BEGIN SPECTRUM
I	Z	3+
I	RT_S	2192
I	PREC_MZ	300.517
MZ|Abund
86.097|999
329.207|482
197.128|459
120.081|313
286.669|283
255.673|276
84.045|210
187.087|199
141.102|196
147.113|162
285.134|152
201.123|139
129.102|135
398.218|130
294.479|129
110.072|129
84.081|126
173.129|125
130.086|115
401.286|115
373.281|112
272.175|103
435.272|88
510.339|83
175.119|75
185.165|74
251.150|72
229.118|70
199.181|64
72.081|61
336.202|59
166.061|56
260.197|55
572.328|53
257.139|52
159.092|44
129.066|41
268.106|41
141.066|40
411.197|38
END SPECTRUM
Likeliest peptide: ELFHLLK
Confidence in the match: firm, 99%
Modifications: none | Elemental formula: C44H70N10O10 | Calculated mass: 898.5276 Da | Intensity explained: 59% | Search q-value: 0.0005 | Observed mass: 898.529 Da | Residues whose order the peaks leave open: E1-L2
Identified fragments: {"147.113": "y1", "260.197": "y2", "373.281": "y3", "510.339": "y4", "255.673": "y4(2+)", "329.207": "y5(2+)", "129.102": "y1-H2O", "130.086": "y1-NH3", "251.150": "int(HL)", "257.139": "int(FH-CO)", "285.134": "int(FH)", "398.218": "int(LFH)", "84.045": "immonium E-H2O", "84.081": "immonium K-NH3", "86.097": "immonium L/I", "110.072": "immonium H", "120.081": "immonium F"}

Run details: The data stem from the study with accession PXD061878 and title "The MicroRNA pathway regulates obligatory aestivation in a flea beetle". Source organism: Psylliodes chrysocephalus. Experimental condition: material: whole body, adult females (pool of 4). The digestion used trypsin. Acquisition details: instrument Q Exactive, fragmentation HCD.